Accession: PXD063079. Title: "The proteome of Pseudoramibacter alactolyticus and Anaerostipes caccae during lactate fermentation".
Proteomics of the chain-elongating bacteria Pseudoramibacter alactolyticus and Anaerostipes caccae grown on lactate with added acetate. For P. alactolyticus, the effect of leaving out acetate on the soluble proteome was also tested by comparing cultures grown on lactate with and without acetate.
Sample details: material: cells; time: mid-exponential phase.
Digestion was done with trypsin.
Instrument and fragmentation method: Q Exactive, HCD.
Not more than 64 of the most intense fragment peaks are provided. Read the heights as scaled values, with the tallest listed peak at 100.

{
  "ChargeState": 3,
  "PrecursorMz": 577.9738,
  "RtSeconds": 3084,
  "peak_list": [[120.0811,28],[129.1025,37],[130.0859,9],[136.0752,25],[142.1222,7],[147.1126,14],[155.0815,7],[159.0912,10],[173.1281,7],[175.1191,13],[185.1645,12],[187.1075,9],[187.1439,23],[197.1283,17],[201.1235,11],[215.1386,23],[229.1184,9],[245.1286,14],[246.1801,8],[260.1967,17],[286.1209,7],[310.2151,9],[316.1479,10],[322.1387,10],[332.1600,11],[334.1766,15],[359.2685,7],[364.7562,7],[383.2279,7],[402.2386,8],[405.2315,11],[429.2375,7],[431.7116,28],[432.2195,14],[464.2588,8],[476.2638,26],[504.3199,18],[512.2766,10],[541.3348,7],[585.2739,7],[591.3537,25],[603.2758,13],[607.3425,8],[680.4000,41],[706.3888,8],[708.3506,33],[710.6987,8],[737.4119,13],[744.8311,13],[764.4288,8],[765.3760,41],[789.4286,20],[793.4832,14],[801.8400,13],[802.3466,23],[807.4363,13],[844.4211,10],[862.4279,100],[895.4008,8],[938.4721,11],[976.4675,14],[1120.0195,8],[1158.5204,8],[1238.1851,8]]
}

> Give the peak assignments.
175.1191 y1 +R
405.2315 y3 +MV
476.2638 y4 +A
708.3506 y6 +MT
765.3760 y7 +G
862.4279 y8 +P
431.7116 y8(2+)
976.4675 y9 +N
215.1386 b2 +LT
844.4211 y8-18
197.1283 b2-18
310.2151 b3-18
187.1439 a2
286.1209 internal PGM
316.1479 internal SVE

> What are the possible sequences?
{"LTLSVELNPGMTAMVR": "fairly high, 90%"}
Further peaks fit a co-eluting peptide: VINHLETMITGYLVK (3+, m/z 577.66): y1 147.1126, y2 246.1801, b4 464.2588, y6 680.4000, b6 706.3888, y7 793.4832, b7 807.4363, b8 938.4721